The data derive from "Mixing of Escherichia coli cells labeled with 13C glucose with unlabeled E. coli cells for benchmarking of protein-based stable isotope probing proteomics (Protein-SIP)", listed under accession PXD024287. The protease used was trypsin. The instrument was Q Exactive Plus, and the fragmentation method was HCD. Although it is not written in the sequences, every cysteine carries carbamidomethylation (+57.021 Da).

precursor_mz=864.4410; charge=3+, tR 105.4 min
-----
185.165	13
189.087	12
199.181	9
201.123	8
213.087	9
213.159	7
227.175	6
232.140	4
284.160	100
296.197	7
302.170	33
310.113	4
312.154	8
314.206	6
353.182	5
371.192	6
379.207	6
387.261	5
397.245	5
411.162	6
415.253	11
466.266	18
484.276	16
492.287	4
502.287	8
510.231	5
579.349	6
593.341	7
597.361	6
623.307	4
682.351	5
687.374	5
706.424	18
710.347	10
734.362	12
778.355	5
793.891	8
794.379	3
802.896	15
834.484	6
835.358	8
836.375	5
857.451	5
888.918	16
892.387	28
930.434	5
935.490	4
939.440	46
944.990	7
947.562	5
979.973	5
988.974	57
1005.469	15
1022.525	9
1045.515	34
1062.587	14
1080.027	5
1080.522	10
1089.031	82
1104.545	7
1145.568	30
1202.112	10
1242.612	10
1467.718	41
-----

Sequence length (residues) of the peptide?
Length: 24 residues.

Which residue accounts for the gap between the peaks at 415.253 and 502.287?
The difference is 87.034, which corresponds to serine (S), residue mass 87.032.

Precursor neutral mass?
Taking the proton mass 1.00728 off the m/z and then multiplying by 3 gives 2590.301 Da.

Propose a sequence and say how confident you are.
STLLSLVTGDHPQGYSNDLTLFGR (very high, 99%)

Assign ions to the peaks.
185.165 int(LV-CO); 189.087 b2; 199.181 int(LL-CO); 201.123 int(LS); 213.159 int(LV); 227.175 int(LL); 232.140 y2; 284.160 b3-H2O; 296.197 int(LLS-H2O); 302.170 b3; 310.113 int(GDH); 314.206 int(LLS); 379.207 y3; 387.261 a4; 397.245 b4-H2O; 411.162 int(TGDH); 415.253 b4; 484.276 b5-H2O; 492.287 y4; 502.287 b5; 593.341 y5; 597.361 b6-H2O; 706.424 y6; 734.362 y13^2; 793.891 y14-H2O^2; 794.379 y14-NH3^2; 802.896 y14^2; 888.918 y16^2; 930.434 y17-H2O^2; 935.490 y8; 939.440 y17^2; 979.973 y18-H2O^2; 988.974 y18^2; 1022.525 y9; 1045.515 y19^2; 1080.027 y20-H2O^2; 1080.522 y20-NH3^2; 1089.031 y20^2; 1145.568 y21^2; 1202.112 y22^2; 1242.612 y11; 1467.718 y13

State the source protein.
ABC transporter ATP-binding protein ModF (modF, P31060), residues 300 to 323.

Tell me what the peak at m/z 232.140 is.
It is y2 at m/z 232.140: the last 2 residues (GR), charge 1+.

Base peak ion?
The signal at m/z 284.160 is annotated b3-H2O: the first 3 residues (STL), charge 1+ after loss of water.